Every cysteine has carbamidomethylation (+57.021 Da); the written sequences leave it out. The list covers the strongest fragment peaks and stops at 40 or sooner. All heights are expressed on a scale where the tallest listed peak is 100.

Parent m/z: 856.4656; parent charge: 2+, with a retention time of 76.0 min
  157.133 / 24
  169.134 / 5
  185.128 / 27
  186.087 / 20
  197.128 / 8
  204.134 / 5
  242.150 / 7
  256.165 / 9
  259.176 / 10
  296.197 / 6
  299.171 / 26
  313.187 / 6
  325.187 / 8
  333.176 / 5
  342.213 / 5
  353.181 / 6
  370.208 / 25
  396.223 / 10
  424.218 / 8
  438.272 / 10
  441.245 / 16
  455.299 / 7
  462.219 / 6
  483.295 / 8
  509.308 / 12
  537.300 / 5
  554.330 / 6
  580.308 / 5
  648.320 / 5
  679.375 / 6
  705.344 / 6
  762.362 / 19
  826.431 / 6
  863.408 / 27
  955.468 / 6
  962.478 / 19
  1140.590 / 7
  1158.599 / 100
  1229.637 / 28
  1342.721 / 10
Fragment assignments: y(2) +GK 204.134, y(3) +E 333.176, y(4) +E 462.219, y(6) +SV 648.320, y(7) +G 705.344, y(8) +G 762.362, y(9) +T 863.408, y(10) +V 962.478, y(12) +PV 1158.599, y(13) +A 1229.637, y(14) +L 1342.721, b(2) +AI 185.128, b(3) +G 242.150, b(4) +Q 370.208, b(5) +L 483.295, b(6) +A 554.330, y(12)-H2O 1140.590, b(4)-NH3 353.181, b(6)-NH3 537.300, a(2) 157.133, a(4) 342.213, a(5) 455.299, PV-CO internal 169.134, GQ internal 186.087, PV internal 197.128, PVV internal 296.197, IGQ internal 299.171, QLA internal 313.187
Candidate peptides:
1. AIGQLAPVVTGGSVEEGK: 99%
Modifications: none | Calculated mass: 1710.9152 Da | Share of listed intensity explained: 80% | Backbone bonds with an ion: 13 of 17 | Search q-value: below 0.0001 | Protein's organism: Cupriavidus metallidurans | Measured neutral mass: 1710.917 Da

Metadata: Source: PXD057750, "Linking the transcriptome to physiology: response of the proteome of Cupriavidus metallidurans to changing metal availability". Source species: Cupriavidus metallidurans CH34. Sample conditions: medium: Tris-buffered mineral salt medium with sodium gluconate. Proteins were digested with trypsin. Instrument and fragmentation method: Orbitrap Exploris 480, HCD.